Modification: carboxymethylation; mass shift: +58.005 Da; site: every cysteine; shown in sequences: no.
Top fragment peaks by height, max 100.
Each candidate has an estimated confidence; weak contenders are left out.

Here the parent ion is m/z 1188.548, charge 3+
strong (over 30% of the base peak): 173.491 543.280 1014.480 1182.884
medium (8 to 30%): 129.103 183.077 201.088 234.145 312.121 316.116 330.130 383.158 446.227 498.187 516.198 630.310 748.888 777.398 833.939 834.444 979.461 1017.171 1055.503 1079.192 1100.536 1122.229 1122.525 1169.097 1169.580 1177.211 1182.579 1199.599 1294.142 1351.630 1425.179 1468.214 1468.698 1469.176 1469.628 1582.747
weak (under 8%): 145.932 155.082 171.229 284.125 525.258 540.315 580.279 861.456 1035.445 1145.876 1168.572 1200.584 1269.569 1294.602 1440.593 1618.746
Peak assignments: y1-H2O 129.10 | int GP 155.08 | b2-H2O 183.08 | b2 201.09 | y2 234.15 | int PGE 284.13 | b3-H2O 312.12 | int EAD 316.12 | b3 330.13 | b4-H2O 383.16 | y4 446.23 | b5-H2O 498.19 | b5 516.20 | y5 543.28 | y6 630.31 | y15^2 748.89 | y16^2 777.40 | y17^2 833.94 | y17^2 M+1 834.44 | y10 1014.48 | y23^2 1168.57 | y12-NH3 1182.58 | precursor-NH3^3 1182.88 | y12 1199.60
Interpretation: EAEADLSFDSYHSTQTDLGPSLGKPGETSPPDSK
P(correct): 90%
Close rivals: none
Modified residues: none
Molecular formula: C152H231N39O60
Calculated mass: 3562.6223 Da
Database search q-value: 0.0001
Source protein: Ankycorbin (RAI14, Q9P0K7)
Protein positions: 377-410
Taxon: Homo sapiens

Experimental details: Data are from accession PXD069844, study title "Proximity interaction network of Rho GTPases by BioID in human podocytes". The sample under study is from Homo sapiens. Enzymatic digestion was performed using trypsin. The instrument in this experiment was Orbitrap Fusion.